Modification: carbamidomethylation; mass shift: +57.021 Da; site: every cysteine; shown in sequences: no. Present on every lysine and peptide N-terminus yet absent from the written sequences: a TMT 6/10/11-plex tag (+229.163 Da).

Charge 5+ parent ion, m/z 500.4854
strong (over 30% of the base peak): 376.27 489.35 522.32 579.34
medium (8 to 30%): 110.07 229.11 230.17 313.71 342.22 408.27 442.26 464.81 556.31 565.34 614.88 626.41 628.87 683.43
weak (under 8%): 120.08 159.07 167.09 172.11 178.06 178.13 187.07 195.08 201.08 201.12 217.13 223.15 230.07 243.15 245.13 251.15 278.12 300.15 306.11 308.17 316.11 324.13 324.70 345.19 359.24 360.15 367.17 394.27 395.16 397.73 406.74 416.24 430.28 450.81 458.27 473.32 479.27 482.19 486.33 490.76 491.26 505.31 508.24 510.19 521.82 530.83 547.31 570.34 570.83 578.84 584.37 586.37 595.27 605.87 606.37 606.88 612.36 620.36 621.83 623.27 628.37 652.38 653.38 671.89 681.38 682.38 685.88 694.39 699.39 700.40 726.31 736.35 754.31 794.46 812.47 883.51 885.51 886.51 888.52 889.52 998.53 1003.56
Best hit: DLKLDNVMLDAEGHIK - 0.99
Mods: only the fixed ones | Elemental formula: C102[13C]12H191N24[15N]3O32S | Calculated mass: 2497.4183 Da | Precursor error: -11.1 ppm | Cleavages seen: 15 of 15 | Protein: Protein kinase C gamma type (Prkcg, P63318) | Protein positions: 480-495 | Organism: Mus musculus | Measured neutral mass: 2497.391 Da
Explained peaks: 110.07 [imm H]; 159.07 [int. DA-CO]; 167.09 [int. GH-CO]; 187.07 [int. DA]; 195.08 [int. GH]; 201.08 [int. AE]; 201.12 [int. LD-CO]; 217.13 [int. ML-CO]; 223.15 [int. HI-CO]; 229.11 [int. LD]; 230.07 [int. DN]; 230.17 [tag ion]; 245.13 [int. ML]; 251.15 [int. HI]; 300.15 [int. LDA]; 306.11 [int. EGH-H2O]; 308.17 [int. GHI]; 313.71 [y3++]; 316.11 [int. DAE]; 324.13 [int. EGH]; 342.22 [y4++]; 345.19 [b1]; 359.24 [y1-NH3]; 360.15 [int. MLD]; 376.27 [y1]; 395.16 [int. AEGH]; 397.73 [y5-H2O++]; 406.74 [y5++]; 408.27 [b3++]; 430.28 [a2]; 442.26 [y6++]; 458.27 [b2]; 464.81 [b4++]; 489.35 [y2]; 490.76 [y7-H2O++]; 491.26 [y7-NH3++]; 522.32 [b5++]; 547.31 [y8-H2O++]; 556.31 [y8++]; 570.34 [b6-H2O++]; 570.83 [b6-NH3++]; 579.34 [b6++]; 586.37 [int. KLD]; 620.36 [b7-NH3++]; 621.83 [y9++]; 626.41 [y3]; 628.87 [b7++]; 683.43 [y4]; 685.88 [b8-NH3++]; 694.39 [b8++]; 794.46 [y5-H2O]; 812.47 [y5]; 883.51 [y6]; 998.53 [y7]

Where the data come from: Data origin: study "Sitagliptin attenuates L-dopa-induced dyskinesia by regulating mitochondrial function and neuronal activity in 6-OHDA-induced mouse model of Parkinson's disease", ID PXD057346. This one is from Mus musculus. Conditions of this sample: run type: fraction series; material: striatum; mixed conditions: vehicle + L-dopa and sitagliptin + L-dopa; fraction: fraction 01. The protein sample was treated with trypsin for digestion. MS instrument: Orbitrap Exploris 240 | fragmentation: HCD.